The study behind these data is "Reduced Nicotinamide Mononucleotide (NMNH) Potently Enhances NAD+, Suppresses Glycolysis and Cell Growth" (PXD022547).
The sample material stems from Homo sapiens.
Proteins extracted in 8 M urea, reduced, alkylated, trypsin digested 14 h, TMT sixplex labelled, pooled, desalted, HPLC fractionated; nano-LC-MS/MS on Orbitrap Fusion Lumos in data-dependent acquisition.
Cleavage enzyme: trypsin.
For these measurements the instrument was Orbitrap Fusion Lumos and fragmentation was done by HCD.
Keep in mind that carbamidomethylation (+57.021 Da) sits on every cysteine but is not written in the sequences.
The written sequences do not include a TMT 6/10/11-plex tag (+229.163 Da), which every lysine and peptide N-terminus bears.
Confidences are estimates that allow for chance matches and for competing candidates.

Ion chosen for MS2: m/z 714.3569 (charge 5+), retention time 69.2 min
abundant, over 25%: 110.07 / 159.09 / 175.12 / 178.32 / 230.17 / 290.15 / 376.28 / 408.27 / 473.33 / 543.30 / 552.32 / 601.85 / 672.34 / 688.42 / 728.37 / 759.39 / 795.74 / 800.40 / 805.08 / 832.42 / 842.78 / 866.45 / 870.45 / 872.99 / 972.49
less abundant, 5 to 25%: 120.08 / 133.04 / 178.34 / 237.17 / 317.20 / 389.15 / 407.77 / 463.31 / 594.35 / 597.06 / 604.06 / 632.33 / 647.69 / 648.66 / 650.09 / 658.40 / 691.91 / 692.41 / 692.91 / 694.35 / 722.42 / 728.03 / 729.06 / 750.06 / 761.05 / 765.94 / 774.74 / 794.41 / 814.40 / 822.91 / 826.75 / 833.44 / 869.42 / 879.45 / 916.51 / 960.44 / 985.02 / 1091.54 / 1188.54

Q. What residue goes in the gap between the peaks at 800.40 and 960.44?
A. The gap comes to 160.04. The residue that fits is cysteine (C) with carbamidomethylation, residue mass 160.03.

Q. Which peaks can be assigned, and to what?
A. 110.07 H immonium | 133.04 C(cam) immonium | 159.09 W immonium | 175.12 y1 | 230.17 cleaved tag | 290.15 y2 | 317.20 b1 | 389.15 int. CLD | 543.30 b3 | 648.66 y14+++ | 672.34 b4 | 694.35 y10++ | 728.03 y16+++ | 728.37 y16+++ isotope | 761.05 y17+++ | 800.40 b5 | 814.40 y12-NH3++ | 822.91 y12++ | 832.42 y19+++ | 870.45 y13-H2O++ | 879.45 y13++ | 960.44 b6 | 972.49 y14++ | 1091.54 y16++ | 1188.54 b8

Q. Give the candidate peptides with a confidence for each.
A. SPEEQCLDVVTHWIQEGEEGRPKDDR [confident, 98%]

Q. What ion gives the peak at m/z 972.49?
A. That peak, m/z 972.49, is y14++: the last 14 residues (WIQEGEEGRPKDDR), charge 2+.

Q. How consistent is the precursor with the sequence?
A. The mass error is +0.4 ppm, as the calculated m/z is 714.3566.